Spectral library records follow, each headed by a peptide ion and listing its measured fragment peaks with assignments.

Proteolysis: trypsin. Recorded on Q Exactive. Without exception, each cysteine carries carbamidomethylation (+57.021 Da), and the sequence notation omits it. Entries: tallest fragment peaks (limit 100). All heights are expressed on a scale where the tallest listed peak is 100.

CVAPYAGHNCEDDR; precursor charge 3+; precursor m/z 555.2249
116.017 (2), 116.071 (3), 117.001 (2)
117.838 (2), 125.907 (2), 129.103 (4)
129.413 (2), 130.086 (2), 133.043 (15) a1
136.062 (3), 136.076 (11) immonium Y, 140.803 (2)
141.103 (22) AP-CO internal, 147.113 (4), 148.561 (2)
152.057 (2), 158.093 (2) y1-NH3, 159.077 (2)
161.038 (10), 162.103 (2), 169.097 (16) AP internal
175.119 (30) y1, 185.730 (2), 187.090 (8)
191.048 (2), 192.223 (2), 201.557 (2)
202.209 (2), 204.486 (2), 204.491 (15)
204.498 (13), 204.512 (3), 204.517 (7)
204.521 (4), 204.525 (3), 214.101 (2)
215.086 (17), 231.246 (2), 232.112 (100) a2
233.129 (17) PY-CO internal, 234.108 (2), 244.166 (2)
258.144 (2), 260.107 (29) b2, 260.295 (2)
261.124 (9) PY internal, 270.192 (2), 278.296 (2)
282.224 (2), 290.146 (28) y2, 291.183 (2)
297.935 (2), 314.150 (2), 314.736 (3)
324.792 (2), 331.144 (4) b3, 332.161 (8) APY internal
416.166 (2), 424.591 (2), 451.291 (2)
526.242 (3) PYAGH internal, 537.207 (3) y9++, 547.537 (2)
592.357 (2), 694.247 (4) y5, 755.208 (2)
791.263 (3) y6-NH3, 800.511 (2), 808.293 (14) y6
867.889 (2), 905.426 (2), 938.607 (2)
945.350 (2) y7, 1002.372 (14) y8, 1073.407 (15) y9
1236.472 (4) y10, 1633.110 (2)
Est. probability: 0.99

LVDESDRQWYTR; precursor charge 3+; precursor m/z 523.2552
110.072 (2), 112.087 (5) immonium R-NH3, 113.728 (1)
116.071 (2), 120.081 (11), 127.087 (6)
129.102 (26), 130.065 (2), 132.102 (8)
136.076 (13) immonium Y, 141.102 (10), 142.123 (14)
145.097 (8), 147.113 (4), 152.107 (2)
154.098 (1), 155.082 (1), 157.108 (2) y1-H2O
157.134 (9), 158.092 (7) y1-NH3, 159.092 (5) immonium W
169.097 (15), 169.134 (2), 172.108 (2)
173.092 (4), 173.129 (4), 175.119 (34) y1
182.093 (2), 185.129 (4), 185.165 (100) a2
186.124 (78), 187.071 (3), 187.108 (7)
187.144 (29), 197.129 (15), 199.071 (3)
200.103 (2), 201.123 (2), 203.020 (2)
203.066 (1), 212.139 (2), 213.160 (16) b2
214.119 (14), 215.103 (6), 215.139 (12)
217.082 (8), 229.118 (5), 230.150 (14)
240.134 (1), 243.134 (4), 245.077 (11)
258.145 (2), 259.140 (6) y2-NH3, 276.167 (4) y2
277.119 (2), 288.119 (2), 295.129 (3)
304.162 (3), 304.331 (4), 313.187 (2)
316.150 (2), 328.186 (1) b3, 329.145 (7)
359.192 (2), 369.176 (1), 372.177 (1)
381.250 (2), 417.246 (5), 439.229 (8) y3
455.238 (9) y6++, 472.288 (10), 488.235 (4)
516.314 (9), 518.283 (7), 555.277 (5)
556.268 (5) y8++, 573.288 (6), 601.320 (2)
619.328 (12), 620.789 (8) y9++, 625.310 (7) y4
645.357 (12), 668.410 (2), 678.303 (23) y10++
702.331 (8), 718.400 (3), 727.837 (7) y11++
753.367 (6) y5, 760.384 (15), 781.493 (1)
831.421 (47), 833.425 (17), 835.419 (2)
917.374 (3), 932.469 (27), 943.455 (1) b8
1052.445 (1), 1080.439 (2), 1094.498 (5) y8-NH3
1223.540 (1) y9-NH3
Est. probability: 0.99

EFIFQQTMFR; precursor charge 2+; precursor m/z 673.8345
96.088 (2), 97.736 (2), 100.756 (3)
100.758 (3), 101.072 (9) immonium Q, 102.056 (10) a1
103.055 (2), 103.383 (3), 105.930 (2)
110.072 (3), 112.248 (2), 113.071 (3)
113.748 (2), 120.081 (100) immonium F, 121.038 (2)
127.087 (3), 129.066 (3), 129.102 (19)
129.419 (3), 130.086 (3), 131.082 (21)
136.076 (10), 140.631 (2), 141.066 (6)
143.118 (4), 147.113 (9), 148.567 (4)
158.092 (3) y1-NH3, 159.077 (6), 159.092 (10)
165.102 (5), 175.119 (16) y1, 187.049 (2)
201.124 (3), 205.097 (3), 212.103 (3)
215.140 (4), 217.134 (4), 231.113 (18)
233.165 (12) FI-CO internal, 240.098 (3), 245.129 (4)
249.123 (66) a2, 251.843 (2), 259.108 (18) b2-H2O
261.160 (4) FI internal, 272.735 (2), 276.135 (5) FQ internal
277.118 (45) b2, 293.572 (2), 305.161 (4) y2-NH3
312.166 (3), 322.187 (9) y2, 344.197 (4)
349.403 (2), 349.419 (3), 357.057 (3)
372.191 (4) b3-H2O, 383.193 (2), 387.676 (2)
389.222 (2), 410.377 (2), 427.418 (2)
430.326 (2), 453.227 (4) y3, 554.276 (14) y4
639.292 (8), 665.308 (3), 682.334 (23) y5
733.913 (3), 767.386 (3), 793.365 (12) y6-NH3
795.902 (2), 810.394 (29) y6, 833.437 (2)
896.447 (4), 957.461 (53) y7, 1011.507 (5)
1070.545 (13) y8, 1121.878 (2)
Est. probability: 0.99

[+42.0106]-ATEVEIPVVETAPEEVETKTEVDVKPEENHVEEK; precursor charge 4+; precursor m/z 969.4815
268.166 (2), 268.202 (2), 276.156 (3) y2
284.124 (3), 296.197 (28) PVV internal, 298.140 (6) APE internal
310.212 (3) IPV internal, 312.155 (7) TEV-H2O internal, 316.150 (4) a3
326.135 (90) b3-H2O, 326.171 (3), 330.166 (11) TEV internal
340.151 (3) EVE-H2O internal, 340.187 (3) EIP internal, 342.202 (3) VEI internal
344.145 (100) b3, 351.203 (3), 356.146 (5) PEE internal
358.161 (9) EVE internal, 379.234 (3), 383.192 (5)
387.188 (4) y3-H2O, 393.249 (2), 397.209 (2)
397.245 (5), 401.203 (3) VETA internal, 405.198 (4) y3
407.229 (2), 415.219 (8) a4, 421.245 (2)
425.203 (9) b4-H2O, 425.240 (31) PVVE internal, 427.219 (2)
431.214 (1), 439.255 (3) VEIP internal, 441.198 (3)
443.214 (88) b4, 443.250 (2), 450.272 (5)
455.214 (3) PEEV internal, 459.209 (14) TEVE internal, 480.245 (3)
498.256 (2), 498.292 (2), 504.266 (5) y4
508.277 (10), 526.287 (12) PVVET internal, 538.324 (3)
551.319 (2), 553.299 (2), 554.246 (13) b5-H2O
554.282 (2), 569.330 (3), 572.257 (55) b5
572.296 (2), 579.314 (19), 584.257 (3) PEEVE internal
597.325 (17) PVVETA internal, 620.305 (2), 641.326 (4) y5
667.331 (2) b6-H2O, 669.338 (2) y11++, 685.305 (2) PEEVET internal
685.341 (4) b6, 755.368 (4) y6, 756.340 (2)
813.398 (2), 834.411 (1), 884.407 (1) y7
902.446 (2), 964.400 (2), 1064.191 (3) y28+++
1092.497 (2) y9-H2O, 1110.507 (36) y9, 1120.558 (2)
1142.556 (3), 1238.602 (9) y10, 1257.585 (7)
1289.121 (2) y22-NH3++, 1297.628 (16) y22++, 1333.152 (3) y23++
1333.649 (8) y23++ M+1, 1337.669 (15) y11, 1356.654 (5)
1383.671 (5) y24++, 1429.670 (2), 1439.681 (2) y25-NH3++
1448.191 (3) y25++, 1452.695 (5) y12, 1484.752 (4)
1497.729 (4) y26++, 1498.231 (8) y26++ M+1, 1548.262 (2)
1551.767 (3) y13, 1595.785 (2) y28++, 1657.783 (2)
1681.804 (2), 1781.859 (5) y15, 1853.905 (2)
2011.003 (2) y17
Est. probability: 0.99